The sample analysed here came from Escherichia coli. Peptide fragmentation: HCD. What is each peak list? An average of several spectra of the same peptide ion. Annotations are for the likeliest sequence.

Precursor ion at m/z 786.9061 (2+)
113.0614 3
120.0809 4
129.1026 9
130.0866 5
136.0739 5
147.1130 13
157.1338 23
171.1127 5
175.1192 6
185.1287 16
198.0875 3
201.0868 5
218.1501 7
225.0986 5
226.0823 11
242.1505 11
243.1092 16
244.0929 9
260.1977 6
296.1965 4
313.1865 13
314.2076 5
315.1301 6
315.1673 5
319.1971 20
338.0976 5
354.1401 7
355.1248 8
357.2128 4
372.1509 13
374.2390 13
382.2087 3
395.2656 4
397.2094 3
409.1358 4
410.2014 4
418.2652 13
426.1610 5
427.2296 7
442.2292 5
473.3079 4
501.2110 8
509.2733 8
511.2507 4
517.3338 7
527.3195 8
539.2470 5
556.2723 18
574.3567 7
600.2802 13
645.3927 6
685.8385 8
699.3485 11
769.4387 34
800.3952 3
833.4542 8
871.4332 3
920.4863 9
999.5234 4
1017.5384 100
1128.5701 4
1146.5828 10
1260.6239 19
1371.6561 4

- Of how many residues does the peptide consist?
  15 amino acid residues.

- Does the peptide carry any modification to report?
  No modification to report.

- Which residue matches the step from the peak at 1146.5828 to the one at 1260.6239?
  Gap of 114.0411 observed, consistent with residue mass 114.0429 for asparagine (N).

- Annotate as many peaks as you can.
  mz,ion
147.11,y1
218.15,y2
319.20,y3
418.27,y4
517.33,y5
645.39,y6
833.45,y8
920.49,y9
1017.54,y10
509.27,y10++
1146.58,y11
1260.62,y12
185.13,b2
313.19,b3
427.23,b4
556.27,b5
129.10,y1-H2O
130.09,y1-NH3
999.52,y10-H2O
1128.57,y11-H2O
1371.66,y13-NH3
685.84,y13-H2O++
410.20,b4-NH3
539.25,b5-NH3
157.13,a2
226.08,int. NE-H2O
242.15,int. LQ
243.11,int. QN
244.09,int. NE
354.14,int. QNE-H2O
372.15,int. QNE
501.21,int. PSGMQ
600.28,int. PSGMQV

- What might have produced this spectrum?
  ALQNEPSGMQVVTAK
Est. probability: 0.99